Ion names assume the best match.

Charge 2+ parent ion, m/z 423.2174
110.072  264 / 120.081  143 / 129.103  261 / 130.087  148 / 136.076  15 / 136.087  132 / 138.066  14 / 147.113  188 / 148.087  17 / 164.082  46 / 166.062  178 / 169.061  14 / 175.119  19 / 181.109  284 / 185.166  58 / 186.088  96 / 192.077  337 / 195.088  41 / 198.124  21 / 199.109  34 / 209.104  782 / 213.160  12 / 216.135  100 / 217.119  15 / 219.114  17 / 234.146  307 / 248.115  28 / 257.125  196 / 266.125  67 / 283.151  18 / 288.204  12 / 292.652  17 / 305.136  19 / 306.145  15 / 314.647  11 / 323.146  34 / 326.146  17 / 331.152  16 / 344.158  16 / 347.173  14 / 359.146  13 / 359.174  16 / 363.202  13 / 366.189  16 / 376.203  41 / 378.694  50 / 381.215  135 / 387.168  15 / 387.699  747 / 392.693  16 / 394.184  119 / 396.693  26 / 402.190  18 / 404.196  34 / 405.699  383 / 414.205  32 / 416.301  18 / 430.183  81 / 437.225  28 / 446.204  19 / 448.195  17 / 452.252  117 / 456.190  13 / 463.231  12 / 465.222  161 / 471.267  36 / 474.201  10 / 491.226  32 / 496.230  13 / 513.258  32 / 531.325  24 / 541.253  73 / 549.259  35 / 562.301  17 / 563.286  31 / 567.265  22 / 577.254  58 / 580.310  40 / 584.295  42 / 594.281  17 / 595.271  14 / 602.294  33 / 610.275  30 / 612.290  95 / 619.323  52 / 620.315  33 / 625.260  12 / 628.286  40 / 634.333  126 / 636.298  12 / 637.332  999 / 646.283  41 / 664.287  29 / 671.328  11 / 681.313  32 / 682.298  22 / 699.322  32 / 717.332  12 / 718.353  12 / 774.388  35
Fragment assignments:
147.113  y1 +K
234.146  y2 +S
381.215  y3 +F
452.252  y4 +A
580.310  y5 +Q
637.332  y6 +G
774.388  y7 +H
387.699  y7^2
209.104  b2 +AH
266.125  b3 +G
394.184  b4 +Q
465.222  b5 +A
612.290  b6 +F
699.322  b7 +S
129.103  y1-H2O
130.087  y1-NH3
216.135  y2-H2O
217.119  y2-NH3
363.202  y3-H2O
562.301  y5-H2O
563.286  y5-NH3
619.323  y6-H2O
378.694  y7-H2O^2
248.115  b3-H2O
448.195  b5-NH3
594.281  b6-H2O
681.313  b7-H2O
682.298  b7-NH3
181.109  a2
366.189  a4
437.225  a5
584.295  a6
671.328  a7
186.088  int GQ
195.088  int HG
219.114  int AF
257.125  int GQA
306.145  int AFS
323.146  int HGQ
347.173  int QAF
404.196  int GQAF
110.072  immonium H
120.081  immonium F
Assignment: AHGQAFSK
Confidence: very high, 99%
Alternatives: none close
Modifications: none
Calculated monoisotopic mass: 844.4192 Da
Precursor mass error: +1.3 ppm
Intensity explained: 70%
Bond coverage: 7 of 7
Source protein: Armadillo repeat-containing protein 6 (ARMC6, Q6NXE6)
Precursor neutral mass: 844.420 Da

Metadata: Organism(s): Homo sapiens. Ion dissociation was performed by HCD.